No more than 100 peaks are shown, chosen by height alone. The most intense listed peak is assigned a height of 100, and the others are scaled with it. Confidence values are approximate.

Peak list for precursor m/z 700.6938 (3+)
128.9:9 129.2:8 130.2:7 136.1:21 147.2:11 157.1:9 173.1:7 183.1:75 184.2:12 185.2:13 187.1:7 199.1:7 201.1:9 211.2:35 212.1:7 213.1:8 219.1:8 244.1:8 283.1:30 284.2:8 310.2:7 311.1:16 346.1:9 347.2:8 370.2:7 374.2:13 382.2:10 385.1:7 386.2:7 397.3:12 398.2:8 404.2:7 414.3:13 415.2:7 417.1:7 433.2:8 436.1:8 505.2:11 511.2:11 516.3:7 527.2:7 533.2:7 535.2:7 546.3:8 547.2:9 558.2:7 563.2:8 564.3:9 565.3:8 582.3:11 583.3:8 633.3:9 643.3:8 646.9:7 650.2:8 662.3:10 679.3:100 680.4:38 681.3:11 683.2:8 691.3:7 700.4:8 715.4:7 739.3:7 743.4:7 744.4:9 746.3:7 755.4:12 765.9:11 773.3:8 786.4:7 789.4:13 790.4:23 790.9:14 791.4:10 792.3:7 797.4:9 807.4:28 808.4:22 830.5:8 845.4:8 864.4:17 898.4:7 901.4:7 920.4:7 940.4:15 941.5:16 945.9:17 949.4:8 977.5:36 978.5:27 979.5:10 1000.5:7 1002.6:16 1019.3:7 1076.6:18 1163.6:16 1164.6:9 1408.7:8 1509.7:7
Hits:
1) PIYFATDESVGLKPANSYK: 99%
Modified residues: none
Chemical formula: C97H146N22O30
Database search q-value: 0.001
From protein: branched-chain-amino-acid transaminase (Tery_0889, Q117N4)
Location: 142-160
Taxon: Trichodesmium erythraeum
Residues whose order the peaks leave open: P1-I2, F4-A5, T6-D7, V10-G11
Peak labels: 147.2: y1+, 310.2: y2+, 397.3: y3+, 199.1: y3++, 511.2: y4+, 582.3: y5+, 679.3: y6+, 807.4: y7+, 404.2: y7++, 920.4: y8+, 1076.6: y10+, 1163.6: y11+, 646.9: y12++, 755.4: y14++, 864.4: y16++, 945.9: y17++, 211.2: b2+, 374.2: b3+, 129.2: y1-H2O+, 662.3: y6-NH3+, 789.4: y7-H2O+, 786.4: b15-H2O++, 183.1: a2+, 346.1: a3+, 564.3: y5-H2O+ or a5+, 977.5: y9+ or b18++, 136.1: imm Y, 680.4: y6+ isotope, 1164.6: y11+ isotope

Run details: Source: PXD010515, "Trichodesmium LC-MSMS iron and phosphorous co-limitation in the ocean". The sample analysed here came from Trichodesmium erythraeum IMS101. Conditions of this sample: strain: IMS101. The sample was digested using trypsin. The mass spectrometer was Orbitrap Fusion. Fragments were measured at unit resolution, so match them within 0.5 m/z.